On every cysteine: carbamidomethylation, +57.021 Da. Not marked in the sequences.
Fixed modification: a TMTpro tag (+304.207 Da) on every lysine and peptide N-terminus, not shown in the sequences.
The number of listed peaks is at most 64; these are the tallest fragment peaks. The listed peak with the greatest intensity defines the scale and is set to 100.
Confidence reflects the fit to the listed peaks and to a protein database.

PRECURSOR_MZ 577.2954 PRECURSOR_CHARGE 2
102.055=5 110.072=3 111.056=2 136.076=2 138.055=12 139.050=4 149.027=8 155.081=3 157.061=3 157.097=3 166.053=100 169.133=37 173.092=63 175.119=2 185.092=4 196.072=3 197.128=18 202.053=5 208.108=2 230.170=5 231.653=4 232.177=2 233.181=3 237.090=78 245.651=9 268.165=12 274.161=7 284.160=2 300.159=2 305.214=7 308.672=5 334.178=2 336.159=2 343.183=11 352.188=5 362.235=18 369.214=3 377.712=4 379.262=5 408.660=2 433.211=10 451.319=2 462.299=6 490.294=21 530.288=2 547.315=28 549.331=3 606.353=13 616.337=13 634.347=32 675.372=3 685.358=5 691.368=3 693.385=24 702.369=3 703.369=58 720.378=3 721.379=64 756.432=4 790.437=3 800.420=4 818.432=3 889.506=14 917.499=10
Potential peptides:
- GQGSSPVAM(+15.99)	0.99
Formula: C41[13C]7H81N11[15N]2O17S
Monoisotopic mass: 1152.5770 Da
Mass error: -0.6 ppm
Bond coverage: 8 of 8
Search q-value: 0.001
Protein match: Vinculin (VCL, P18206)
Peptide ends: one end was not made by the enzyme
Residues whose order the peaks leave open: none
Assigned peaks:
166.053  y1
237.090  y2
336.159  y3
433.211  y4
362.235  b1
490.294  b2
547.315  b3
634.347  b4
721.379  b5
818.432  b6
917.499  b7
102.055  y1-CH4SO
173.092  y2-CH4SO
369.214  y4-CH4SO
530.288  b3-NH3
616.337  b4-H2O
703.369  b5-H2O
800.420  b6-H2O
462.299  a2
606.353  a4
693.385  a5
790.437  a6
889.506  a7
157.097  int. SP-CO
169.133  int. PV-CO
185.092  int. SP
197.128  int. PV
268.165  int. PVA
284.160  int. SPV
305.214  tag ion

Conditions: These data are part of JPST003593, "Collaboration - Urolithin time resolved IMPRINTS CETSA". Sample organism: Homo sapiens. Time-resolved IMPRINTS-CETSA was used to profile changes in protein thermal stability and abundance in HEK293 cells treated with urolithin. Cells from three biological replicates treated with DMSO or urolithin for 30 min, 2 h, 6 h and 12 h were heated and multiplexed with TMT16 labels, and each multiplex was fractionated before LC-MS. Sample conditions: strain: HEK293; material: cells; fraction: 2. The proteins were cleaved with trypsin. For these measurements the instrument was Q Exactive and fragmentation was done by HCD.